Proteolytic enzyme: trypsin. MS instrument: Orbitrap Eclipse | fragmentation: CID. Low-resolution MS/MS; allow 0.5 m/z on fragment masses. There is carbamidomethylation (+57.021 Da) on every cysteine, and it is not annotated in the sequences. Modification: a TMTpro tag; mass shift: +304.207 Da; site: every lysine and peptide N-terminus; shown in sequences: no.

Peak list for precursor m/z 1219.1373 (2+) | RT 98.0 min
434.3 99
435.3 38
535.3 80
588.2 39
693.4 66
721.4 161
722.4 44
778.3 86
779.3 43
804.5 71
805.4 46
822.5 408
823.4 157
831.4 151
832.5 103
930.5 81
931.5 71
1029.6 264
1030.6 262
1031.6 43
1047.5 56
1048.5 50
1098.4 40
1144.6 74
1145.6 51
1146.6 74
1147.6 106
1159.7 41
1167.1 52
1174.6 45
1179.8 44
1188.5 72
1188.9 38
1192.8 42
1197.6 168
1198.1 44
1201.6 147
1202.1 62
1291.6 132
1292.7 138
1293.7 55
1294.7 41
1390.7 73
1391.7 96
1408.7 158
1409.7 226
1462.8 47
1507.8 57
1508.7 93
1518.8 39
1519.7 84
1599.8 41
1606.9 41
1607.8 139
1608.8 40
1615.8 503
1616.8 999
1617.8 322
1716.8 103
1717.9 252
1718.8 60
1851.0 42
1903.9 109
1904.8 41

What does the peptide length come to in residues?
It contains 20 residues.

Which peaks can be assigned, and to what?
434.3 [b1], 435.3 [b1 isotope], 535.3 [b2], 588.2 [y5], 693.4 [a3], 721.4 [b3], 722.4 [b3 isotope], 804.5 [b4-H2O], 822.5 [b4], 823.4 [b4 isotope], 831.4 [y8], 832.5 [y8 isotope], 930.5 [y9], 1029.6 [y10 or b7-H2O], 1047.5 [b7], 1144.6 [y11], 1145.6 [y11 isotope], 1146.6 [b8], 1291.6 [y12], 1293.7 [b9], 1294.7 [b9 isotope], 1391.7 [b10-NH3], 1408.7 [b10], 1507.8 [b11], 1518.8 [y15], 1606.9 [b12], 1615.8 [y16], 1716.8 [y17]

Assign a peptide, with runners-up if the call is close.
ETWTPGAVFDVVGSVGQVER [99%]